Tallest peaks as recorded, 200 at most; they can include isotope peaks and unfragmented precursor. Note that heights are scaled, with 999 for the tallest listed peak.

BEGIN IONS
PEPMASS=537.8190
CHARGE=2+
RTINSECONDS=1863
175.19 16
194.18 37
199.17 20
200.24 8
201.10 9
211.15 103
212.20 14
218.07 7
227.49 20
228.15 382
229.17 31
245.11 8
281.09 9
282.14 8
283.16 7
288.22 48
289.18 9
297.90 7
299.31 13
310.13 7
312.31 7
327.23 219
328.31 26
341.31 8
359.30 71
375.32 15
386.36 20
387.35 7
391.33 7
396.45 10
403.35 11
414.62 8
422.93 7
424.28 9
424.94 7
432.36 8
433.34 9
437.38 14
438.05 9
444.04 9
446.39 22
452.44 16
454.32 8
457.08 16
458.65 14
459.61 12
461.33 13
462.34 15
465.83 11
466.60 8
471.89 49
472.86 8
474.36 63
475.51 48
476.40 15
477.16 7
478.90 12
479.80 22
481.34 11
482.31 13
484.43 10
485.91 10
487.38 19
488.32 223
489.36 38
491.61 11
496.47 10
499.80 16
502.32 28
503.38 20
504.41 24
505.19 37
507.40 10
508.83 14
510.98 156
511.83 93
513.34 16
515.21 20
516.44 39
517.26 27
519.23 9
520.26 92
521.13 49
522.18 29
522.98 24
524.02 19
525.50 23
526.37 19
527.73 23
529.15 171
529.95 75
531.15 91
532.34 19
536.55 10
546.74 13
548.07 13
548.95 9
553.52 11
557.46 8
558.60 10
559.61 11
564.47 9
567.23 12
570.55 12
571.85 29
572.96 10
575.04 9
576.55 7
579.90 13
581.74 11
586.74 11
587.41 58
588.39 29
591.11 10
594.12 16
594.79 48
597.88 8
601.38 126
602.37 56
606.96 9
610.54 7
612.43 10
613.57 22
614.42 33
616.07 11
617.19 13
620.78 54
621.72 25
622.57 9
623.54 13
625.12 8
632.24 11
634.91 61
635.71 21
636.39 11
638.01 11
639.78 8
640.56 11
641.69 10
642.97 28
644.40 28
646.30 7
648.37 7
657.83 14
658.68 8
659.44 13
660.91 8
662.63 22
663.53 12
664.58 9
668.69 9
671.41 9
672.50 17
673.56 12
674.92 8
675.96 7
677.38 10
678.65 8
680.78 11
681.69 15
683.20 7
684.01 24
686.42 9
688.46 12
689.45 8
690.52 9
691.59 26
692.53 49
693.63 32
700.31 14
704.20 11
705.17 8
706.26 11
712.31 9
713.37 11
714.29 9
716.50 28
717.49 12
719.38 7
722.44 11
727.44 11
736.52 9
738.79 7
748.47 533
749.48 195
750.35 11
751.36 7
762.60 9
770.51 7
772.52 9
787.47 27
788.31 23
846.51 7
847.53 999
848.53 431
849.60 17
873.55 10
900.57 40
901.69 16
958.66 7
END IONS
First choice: VQVFLEALR
Estimated confidence: 0.99
Modified residues: none | Calculated monoisotopic mass: 1073.6233 Da | Error: +0.1 ppm | Intensity explained: 56% | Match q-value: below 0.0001
Peaks accounted for: 288.22 y2+, 359.30 y3+, 488.32 y4+, 601.38 y5+, 748.47 y6+, 847.53 y7+, 228.15 b2+, 327.23 b3+, 474.36 b4+, 587.41 b5+, 716.50 b6+, 787.47 b7+, 900.57 b8+, 211.15 b2-NH3+, 529.15 p-H2O++, 489.36 y4+ iso1, 588.39 b5+ iso1, 602.37 y5+ iso1, 717.49 b6+ iso1, 749.48 y6+ iso1, 848.53 y7+ iso1, 901.69 b8+ iso1

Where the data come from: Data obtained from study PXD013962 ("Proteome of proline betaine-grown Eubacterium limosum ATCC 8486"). The sample derives from Eubacterium limosum. Conditions of this sample: strain: ATCC 8486; material: cells; medium: defined medium with 50 mM proline betaine; treatment: growth substrate proline betaine. Digestion: trypsin. The instrument in this experiment was Orbitrap Fusion. Low-resolution MS/MS; allow 0.5 m/z on fragment masses.